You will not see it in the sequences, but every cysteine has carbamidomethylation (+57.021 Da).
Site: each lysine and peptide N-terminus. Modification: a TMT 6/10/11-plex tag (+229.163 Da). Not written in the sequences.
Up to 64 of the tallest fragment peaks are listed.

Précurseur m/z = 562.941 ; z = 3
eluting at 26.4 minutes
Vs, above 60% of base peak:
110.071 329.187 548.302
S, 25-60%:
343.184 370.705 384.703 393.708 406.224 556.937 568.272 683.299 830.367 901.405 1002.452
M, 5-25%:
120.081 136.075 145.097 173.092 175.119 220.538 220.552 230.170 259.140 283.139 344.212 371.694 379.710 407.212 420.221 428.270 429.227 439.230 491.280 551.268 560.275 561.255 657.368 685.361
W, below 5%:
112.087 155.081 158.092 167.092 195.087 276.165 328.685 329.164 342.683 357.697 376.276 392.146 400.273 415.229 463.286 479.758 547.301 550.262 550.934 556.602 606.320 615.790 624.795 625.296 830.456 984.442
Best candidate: NFGHTAFDEYTR - firm, 99%
Modifications: only the fixed ones
Calculated mass: 1685.8001 Da
Intensity explained: 77%
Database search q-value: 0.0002
Observed mass: 1685.801 Da
Order taken from the database: none
Matched peaks:
  110.071 imm. H
  112.087 imm. R-NH3
  120.081 imm. F
  136.075 imm. Y
  145.097 internal-TA-CO
  155.081 internal-TA-H2O
  158.092 y1-NH3
  167.092 internal-GH-CO
  173.092 internal-TA
  175.119 y1
  195.087 internal-GH
  230.170 tag ion
  259.140 y2-NH3
  276.165 y2
  343.184 b4++
  344.212 b1
  384.703 b5-H2O++
  392.146 internal-FDE
  393.708 b5++
  420.221 b6-H2O++
  429.227 b6++
  439.230 y3
  463.286 a2
  491.280 b2
  548.302 b3
  550.262 y4-H2O
  551.268 b8-H2O++
  556.937 parent-H2O+++
  560.275 b8++
  561.255 y9-H2O++
  568.272 y4
  615.790 b9-H2O++
  624.795 b9++
  625.296 b9++ iso1
  657.368 a4
  683.299 y5
  685.361 b4
  830.367 y6
  901.405 y7
  984.442 y8-H2O
  1002.452 y8

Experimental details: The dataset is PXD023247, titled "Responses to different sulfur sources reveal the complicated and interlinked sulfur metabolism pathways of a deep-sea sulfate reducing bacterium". The biological source of the sample is Oceanidesulfovibrio marinus. Experimental condition: run type: fraction series; strain: CS1; material: cells. The proteins had been digested by trypsin. Tandem mass spectra were obtained on Q Exactive Plus by means of HCD fragmentation.